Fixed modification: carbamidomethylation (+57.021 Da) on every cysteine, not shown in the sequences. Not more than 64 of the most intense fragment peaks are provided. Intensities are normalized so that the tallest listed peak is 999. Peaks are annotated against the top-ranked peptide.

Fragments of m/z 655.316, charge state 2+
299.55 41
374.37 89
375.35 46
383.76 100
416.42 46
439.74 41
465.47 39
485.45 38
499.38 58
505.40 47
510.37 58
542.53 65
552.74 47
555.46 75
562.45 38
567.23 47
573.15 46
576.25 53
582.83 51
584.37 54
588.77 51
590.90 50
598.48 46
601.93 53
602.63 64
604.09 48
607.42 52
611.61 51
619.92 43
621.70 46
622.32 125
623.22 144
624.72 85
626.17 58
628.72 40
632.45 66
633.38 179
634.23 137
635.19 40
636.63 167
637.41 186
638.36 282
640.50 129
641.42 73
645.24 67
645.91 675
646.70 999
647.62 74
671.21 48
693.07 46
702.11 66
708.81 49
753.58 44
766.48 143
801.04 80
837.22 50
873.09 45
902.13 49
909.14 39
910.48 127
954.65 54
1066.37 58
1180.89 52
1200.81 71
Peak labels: none made
Possible identities: no confident match
Precursor neutral mass: 1308.617 Da

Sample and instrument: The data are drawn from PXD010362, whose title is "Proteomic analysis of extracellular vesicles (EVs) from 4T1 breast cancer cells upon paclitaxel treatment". The analysed material came from Mus musculus. Recorded for this sample: strain: 4T1; material: extracellular vesicles; treatment: paclitaxel; time: 72 h; medium: EV-depleted medium with 5% FBS. The instrument used was LTQ Orbitrap Elite. Fragment m/z values are accurate only to about 0.5.